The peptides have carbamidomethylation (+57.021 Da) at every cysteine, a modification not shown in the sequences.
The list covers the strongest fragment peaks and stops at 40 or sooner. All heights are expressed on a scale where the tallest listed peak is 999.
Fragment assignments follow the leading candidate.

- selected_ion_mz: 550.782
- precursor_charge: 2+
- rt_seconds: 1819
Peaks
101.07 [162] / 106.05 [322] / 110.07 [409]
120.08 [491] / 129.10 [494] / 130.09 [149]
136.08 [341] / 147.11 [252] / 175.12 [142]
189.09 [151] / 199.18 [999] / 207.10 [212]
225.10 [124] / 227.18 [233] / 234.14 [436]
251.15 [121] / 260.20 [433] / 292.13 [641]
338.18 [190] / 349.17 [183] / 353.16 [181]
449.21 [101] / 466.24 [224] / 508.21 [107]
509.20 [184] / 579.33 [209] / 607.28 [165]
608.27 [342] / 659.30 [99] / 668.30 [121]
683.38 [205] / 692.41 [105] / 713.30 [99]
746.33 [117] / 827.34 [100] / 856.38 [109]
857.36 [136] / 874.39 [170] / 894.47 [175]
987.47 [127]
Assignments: 199.18 = a(2) | 110.07 = Imm-H | 106.05 = y(1) | 227.18 = b(2) | 466.24 = LQSH internal | 207.10 = y(2) | 579.33 = b(5) | 338.18 = SHI internal | 353.16 = QSH internal | 894.47 = b(8) | 874.39 = y(8) | 101.07 = Imm-Q | 189.09 = y(2)-18 | 857.36 = y(8)-17 | 987.47 = y(9) | 746.33 = y(7) | 856.38 = y(8)-18 | 692.41 = b(6) | 659.30 = y(6)
Ranking:
* ILQSHISDTS [near certain]
PTMs: none
Elemental formula: C46H77N13O18
Calculated mass: 1099.5510 Da
Explained intensity: 45%
Precursor neutral mass: 1099.549 Da
Residues whose order the peaks leave open: S7-D8

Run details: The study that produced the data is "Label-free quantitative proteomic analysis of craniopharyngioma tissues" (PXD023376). The biological source of the sample is Homo sapiens. Sample conditions: material: tumor tissue; clinical group: adamantinomatous craniopharyngioma. Protease: trypsin. Fragmentation was carried out by HCD, with Q Exactive Plus as the instrument.